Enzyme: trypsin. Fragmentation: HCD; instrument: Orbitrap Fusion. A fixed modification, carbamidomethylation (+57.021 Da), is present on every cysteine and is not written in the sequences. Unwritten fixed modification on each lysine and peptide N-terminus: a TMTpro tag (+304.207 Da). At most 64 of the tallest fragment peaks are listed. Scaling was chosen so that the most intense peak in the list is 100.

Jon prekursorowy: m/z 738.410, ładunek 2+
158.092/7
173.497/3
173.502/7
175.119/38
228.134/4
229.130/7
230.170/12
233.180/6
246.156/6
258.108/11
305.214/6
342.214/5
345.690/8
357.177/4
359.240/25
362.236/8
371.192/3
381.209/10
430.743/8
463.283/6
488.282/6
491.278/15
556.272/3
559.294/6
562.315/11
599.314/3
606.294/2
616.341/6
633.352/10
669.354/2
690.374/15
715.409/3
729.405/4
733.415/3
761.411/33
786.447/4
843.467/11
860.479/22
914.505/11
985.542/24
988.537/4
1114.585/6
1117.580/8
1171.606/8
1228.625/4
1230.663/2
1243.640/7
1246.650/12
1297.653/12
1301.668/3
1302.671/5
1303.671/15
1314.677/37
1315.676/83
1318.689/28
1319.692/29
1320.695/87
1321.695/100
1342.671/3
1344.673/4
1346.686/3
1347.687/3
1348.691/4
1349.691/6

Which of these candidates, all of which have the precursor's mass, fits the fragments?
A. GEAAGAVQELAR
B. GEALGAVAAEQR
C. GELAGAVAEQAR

Option: A; peptide: GEAAGAVQELAR. Matching the b and y ions to the spectrum gives 21 for A, 7 for B and 7 for C.

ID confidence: 99%
What each peak is: y1-NH3 158.092, y1 175.119, GAV internal 228.134, y2-NH3 229.130, y2 246.156, tag ion 305.214, y3-NH3 342.214, VQE internal 357.177, y3 359.240, b1 362.236, QEL internal 371.192, a2 463.283, y4 488.282, b2 491.278, b3 562.315, y5-NH3 599.314, y5 616.341, b4 633.352, b5 690.374, y6 715.409, p-H2O++ 729.405, a6 733.415, b6 761.411, y7 786.447, y8 843.467, b7 860.479, y9 914.505, y10 985.542, b8 988.537, y11 1114.585, b9 1117.580, b10 1230.663